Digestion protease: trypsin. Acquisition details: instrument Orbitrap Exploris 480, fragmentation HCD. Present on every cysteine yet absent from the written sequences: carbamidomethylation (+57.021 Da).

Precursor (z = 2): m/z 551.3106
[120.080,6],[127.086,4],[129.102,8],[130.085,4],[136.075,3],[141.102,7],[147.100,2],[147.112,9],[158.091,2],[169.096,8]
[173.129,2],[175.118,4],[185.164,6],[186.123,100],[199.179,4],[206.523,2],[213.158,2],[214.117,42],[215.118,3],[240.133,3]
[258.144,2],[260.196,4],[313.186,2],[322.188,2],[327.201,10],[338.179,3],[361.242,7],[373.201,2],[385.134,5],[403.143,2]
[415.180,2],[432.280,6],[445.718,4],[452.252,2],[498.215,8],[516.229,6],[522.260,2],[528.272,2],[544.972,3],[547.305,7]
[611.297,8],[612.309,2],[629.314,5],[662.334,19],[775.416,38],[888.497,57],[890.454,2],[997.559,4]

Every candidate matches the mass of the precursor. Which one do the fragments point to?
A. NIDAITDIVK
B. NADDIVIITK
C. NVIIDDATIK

Option C: NVIIDDATIK. Compare the matched b and y ions: 1 for A, 2 for B and 10 for C.

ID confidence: 99%
Labelled peaks:
- y1-H2O, 129.102
- y1-NH3, 130.085
- y1, 147.112
- int(VI-CO), 185.164
- a2, 186.123
- int(VI), 213.158
- b2, 214.117
- y2, 260.196
- b3, 327.201
- y3, 361.242
- int(DDAT), 403.143
- int(IDDA), 415.180
- y4, 432.280
- y5, 547.305
- y6, 662.334
- y7, 775.416
- y8, 888.497